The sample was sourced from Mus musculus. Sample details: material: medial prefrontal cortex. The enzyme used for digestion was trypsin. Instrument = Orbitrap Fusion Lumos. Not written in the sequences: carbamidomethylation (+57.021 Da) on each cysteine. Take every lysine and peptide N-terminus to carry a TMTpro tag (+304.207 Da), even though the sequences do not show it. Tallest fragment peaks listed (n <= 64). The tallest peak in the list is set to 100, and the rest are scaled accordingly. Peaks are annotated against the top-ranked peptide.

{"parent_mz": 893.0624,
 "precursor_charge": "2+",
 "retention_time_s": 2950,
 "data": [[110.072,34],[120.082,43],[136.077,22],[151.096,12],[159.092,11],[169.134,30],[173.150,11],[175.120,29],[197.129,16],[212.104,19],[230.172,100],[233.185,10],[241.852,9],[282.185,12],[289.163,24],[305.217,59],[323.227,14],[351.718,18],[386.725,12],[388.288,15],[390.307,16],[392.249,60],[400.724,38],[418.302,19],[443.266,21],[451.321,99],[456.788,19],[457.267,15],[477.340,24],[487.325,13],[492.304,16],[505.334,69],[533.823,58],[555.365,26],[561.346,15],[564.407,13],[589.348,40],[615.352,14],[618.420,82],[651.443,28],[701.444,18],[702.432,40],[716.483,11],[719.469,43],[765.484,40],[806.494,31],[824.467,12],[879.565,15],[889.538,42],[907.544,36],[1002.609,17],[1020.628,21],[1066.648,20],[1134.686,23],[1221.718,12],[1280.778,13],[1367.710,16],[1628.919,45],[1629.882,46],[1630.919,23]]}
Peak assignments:
| m/z | ion |
|---|---|
| 451.321 | y1 |
| 564.407 | y2 |
| 651.443 | y3 |
| 765.484 | y4 |
| 1066.648 | y7 |
| 533.823 | y7^2 |
| 1280.778 | y9 |
| 392.249 | b1 |
| 505.334 | b2 |
| 618.420 | b3 |
| 719.469 | b4 |
| 806.494 | b5 |
| 907.544 | b6 |
| 1020.628 | b7 |
| 1134.686 | b8 |
| 1221.718 | b9 |
| 487.325 | b2-18 |
| 701.444 | b4-18 |
| 889.538 | b6-18 |
| 1002.609 | b7-18 |
| 477.340 | a2 |
| 305.217 | tag ion |
Plausible peptides:
1. SLLTSTINSIK, probability 90%
Mods: only the fixed ones
Chemical formula: C67[13C]14H143N15[15N]4O24
Precursor error: +11.1 ppm
Bonds covered: 10 of 10
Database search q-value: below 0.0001
Protein: Unconventional myosin-Va (Myo5a, Q99104)
Order not fixed by the main ion series: none